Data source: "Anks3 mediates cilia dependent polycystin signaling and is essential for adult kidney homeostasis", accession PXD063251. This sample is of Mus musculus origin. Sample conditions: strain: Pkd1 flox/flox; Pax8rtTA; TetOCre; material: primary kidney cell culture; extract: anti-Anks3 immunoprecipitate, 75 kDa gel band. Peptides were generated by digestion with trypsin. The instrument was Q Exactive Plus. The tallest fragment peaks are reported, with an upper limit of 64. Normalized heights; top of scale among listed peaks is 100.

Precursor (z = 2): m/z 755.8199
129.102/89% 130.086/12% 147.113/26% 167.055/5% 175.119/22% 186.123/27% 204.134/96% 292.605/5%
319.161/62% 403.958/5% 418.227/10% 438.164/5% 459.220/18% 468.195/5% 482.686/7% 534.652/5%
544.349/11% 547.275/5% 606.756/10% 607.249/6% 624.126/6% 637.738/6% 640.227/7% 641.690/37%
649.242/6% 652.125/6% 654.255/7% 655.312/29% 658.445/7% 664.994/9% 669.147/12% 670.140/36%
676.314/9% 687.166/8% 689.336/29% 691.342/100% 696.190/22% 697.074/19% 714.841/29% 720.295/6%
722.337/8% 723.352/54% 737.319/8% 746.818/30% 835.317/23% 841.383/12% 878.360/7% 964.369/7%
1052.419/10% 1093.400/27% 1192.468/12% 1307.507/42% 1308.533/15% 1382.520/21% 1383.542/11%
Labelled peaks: 147.113 -> y1+; 204.134 -> y2+; 319.161 -> y3+; 418.227 -> y4+; 547.275 -> y5+; 676.314 -> y6+; 878.360 -> y8+; 1052.419 -> y9+; 1382.520 -> y13+; 186.123 -> b2+; 459.220 -> b5+; 720.295 -> b7+; 835.317 -> b8+; 964.369 -> b9+; 482.686 -> b9++; 1093.400 -> b10+; 1192.468 -> b11+; 1307.507 -> b12+; 654.255 -> b12++; 129.102 -> y1-H2O+; 130.086 -> y1-NH3+; 746.818 -> prec-H2O++
Potential peptides:
#1 KGTGDC[Propionamide]SDEEVDGK (very likely)
Calculated mass: 1509.6253 Da
Matched intensity: 50%
Bonds covered: 11 of 13
Species: Mus musculus
Order not shown by the fragments: T3-D5